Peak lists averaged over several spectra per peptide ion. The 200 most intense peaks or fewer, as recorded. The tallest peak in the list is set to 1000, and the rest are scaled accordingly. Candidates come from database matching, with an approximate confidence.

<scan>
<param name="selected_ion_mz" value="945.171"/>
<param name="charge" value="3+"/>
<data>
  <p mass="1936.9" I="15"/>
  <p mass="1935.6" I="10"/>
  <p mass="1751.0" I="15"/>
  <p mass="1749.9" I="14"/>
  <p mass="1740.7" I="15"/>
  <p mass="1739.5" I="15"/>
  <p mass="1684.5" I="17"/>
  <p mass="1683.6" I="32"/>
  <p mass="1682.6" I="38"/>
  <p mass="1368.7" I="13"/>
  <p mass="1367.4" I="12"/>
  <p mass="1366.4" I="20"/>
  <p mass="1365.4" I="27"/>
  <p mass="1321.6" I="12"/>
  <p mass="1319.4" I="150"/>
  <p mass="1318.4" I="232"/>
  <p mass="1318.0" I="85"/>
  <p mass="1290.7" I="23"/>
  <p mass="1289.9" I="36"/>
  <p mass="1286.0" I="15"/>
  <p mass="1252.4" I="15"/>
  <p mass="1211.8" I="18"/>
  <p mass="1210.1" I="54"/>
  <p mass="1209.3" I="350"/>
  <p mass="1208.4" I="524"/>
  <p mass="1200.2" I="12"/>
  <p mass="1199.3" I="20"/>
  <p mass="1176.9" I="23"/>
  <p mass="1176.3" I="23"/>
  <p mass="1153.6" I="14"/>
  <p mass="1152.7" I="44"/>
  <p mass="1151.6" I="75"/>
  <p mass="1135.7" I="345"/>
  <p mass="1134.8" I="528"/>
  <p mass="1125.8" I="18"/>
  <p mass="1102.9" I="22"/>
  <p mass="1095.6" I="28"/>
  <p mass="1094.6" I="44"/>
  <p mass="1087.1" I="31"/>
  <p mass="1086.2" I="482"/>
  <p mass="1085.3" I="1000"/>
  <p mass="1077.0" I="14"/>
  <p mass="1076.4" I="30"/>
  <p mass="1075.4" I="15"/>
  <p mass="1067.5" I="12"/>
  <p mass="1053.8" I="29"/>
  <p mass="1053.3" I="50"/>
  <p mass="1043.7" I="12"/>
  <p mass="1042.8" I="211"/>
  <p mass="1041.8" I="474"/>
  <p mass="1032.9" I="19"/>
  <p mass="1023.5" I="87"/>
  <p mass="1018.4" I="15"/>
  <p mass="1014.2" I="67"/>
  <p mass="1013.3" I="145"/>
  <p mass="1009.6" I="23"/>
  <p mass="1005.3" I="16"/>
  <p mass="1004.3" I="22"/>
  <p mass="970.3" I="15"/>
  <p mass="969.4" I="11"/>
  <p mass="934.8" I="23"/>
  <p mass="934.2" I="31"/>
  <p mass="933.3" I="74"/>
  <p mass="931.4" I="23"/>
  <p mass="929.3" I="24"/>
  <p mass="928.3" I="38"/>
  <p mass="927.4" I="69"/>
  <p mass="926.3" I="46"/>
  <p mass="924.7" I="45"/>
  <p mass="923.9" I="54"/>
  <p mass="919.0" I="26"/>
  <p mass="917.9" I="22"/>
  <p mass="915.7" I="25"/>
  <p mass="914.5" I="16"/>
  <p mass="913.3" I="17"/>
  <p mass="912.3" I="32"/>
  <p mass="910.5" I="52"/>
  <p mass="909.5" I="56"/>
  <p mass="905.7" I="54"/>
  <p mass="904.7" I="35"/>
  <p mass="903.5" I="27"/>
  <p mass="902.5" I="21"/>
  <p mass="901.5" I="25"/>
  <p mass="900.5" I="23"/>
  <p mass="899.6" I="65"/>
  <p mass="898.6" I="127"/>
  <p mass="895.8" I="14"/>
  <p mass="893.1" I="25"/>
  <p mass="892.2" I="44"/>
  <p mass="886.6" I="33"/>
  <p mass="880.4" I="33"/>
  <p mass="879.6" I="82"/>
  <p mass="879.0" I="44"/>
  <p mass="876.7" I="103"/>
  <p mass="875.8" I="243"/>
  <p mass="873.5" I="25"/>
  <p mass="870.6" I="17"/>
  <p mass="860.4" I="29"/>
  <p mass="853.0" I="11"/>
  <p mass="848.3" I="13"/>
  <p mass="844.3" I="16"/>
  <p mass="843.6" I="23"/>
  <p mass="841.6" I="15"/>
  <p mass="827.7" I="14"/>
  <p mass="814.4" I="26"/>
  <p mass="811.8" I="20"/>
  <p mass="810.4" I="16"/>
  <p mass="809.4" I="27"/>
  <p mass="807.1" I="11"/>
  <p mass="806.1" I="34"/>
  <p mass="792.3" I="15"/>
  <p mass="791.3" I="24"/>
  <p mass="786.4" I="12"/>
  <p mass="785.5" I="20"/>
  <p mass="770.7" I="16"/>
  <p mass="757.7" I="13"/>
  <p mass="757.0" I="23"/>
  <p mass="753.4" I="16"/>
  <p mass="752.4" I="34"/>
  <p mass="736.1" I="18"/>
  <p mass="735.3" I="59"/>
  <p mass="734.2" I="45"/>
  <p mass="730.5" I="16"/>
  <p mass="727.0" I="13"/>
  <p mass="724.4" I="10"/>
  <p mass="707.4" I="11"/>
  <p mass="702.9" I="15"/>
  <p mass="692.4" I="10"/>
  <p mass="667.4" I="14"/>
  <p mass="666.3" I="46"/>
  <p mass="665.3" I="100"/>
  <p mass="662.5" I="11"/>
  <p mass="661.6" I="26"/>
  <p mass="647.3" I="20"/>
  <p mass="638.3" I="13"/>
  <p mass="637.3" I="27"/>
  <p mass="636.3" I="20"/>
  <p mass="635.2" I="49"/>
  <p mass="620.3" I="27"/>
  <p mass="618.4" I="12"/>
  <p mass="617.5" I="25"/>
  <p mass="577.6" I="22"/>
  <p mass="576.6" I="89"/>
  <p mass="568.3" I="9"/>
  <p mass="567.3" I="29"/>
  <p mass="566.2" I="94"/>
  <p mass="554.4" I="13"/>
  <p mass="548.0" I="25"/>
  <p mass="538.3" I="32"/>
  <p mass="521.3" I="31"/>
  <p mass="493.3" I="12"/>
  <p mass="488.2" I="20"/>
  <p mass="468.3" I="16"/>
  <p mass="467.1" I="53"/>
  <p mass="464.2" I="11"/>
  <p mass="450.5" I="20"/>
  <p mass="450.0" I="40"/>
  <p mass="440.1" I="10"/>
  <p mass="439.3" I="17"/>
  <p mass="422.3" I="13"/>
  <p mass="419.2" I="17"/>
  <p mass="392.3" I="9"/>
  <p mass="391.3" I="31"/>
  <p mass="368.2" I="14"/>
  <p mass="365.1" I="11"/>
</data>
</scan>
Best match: VVGYFVSGC(+57.02)DPAIM(+15.99)GIGPVPAITGALKK
Match confidence: 0.99
Alternatives: none in contention
Molecular formula: C129H209N31O36S2; Calculated monoisotopic mass: 2832.4918 Da; Explained intensity: 47%; Organism: Rattus norvegicus; Order taken from the database: C9-D10, P11-M14, G15-I16, P20-I22, T23-K28
What each peak is:
  566.2 b5
  567.3 b5 isotope
  576.6 y12++
  617.5 y6
  618.4 y6 isotope
  661.6 y14++
  665.3 b6
  666.3 b6 isotope
  752.4 b7
  753.4 b7 isotope
  809.4 b8
  810.4 b8 isotope
  875.8 y18++
  879.6 y26+++
  898.6 y9
  899.6 y9 isotope
  919.0 b18++
  1013.3 y20++
  1041.8 y21++
  1085.3 y22++
  1094.6 y11
  1095.6 y11 isotope
  1134.8 y23++
  1151.6 y12
  1152.7 y12 isotope
  1208.4 y24++
  1289.9 y25++
  1318.4 y26++
  1682.6 b16
  1683.6 b16 isotope

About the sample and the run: Sample species: Rattus norvegicus. The experiment used CID for fragmentation. Fragment m/z values are accurate only to about 0.5.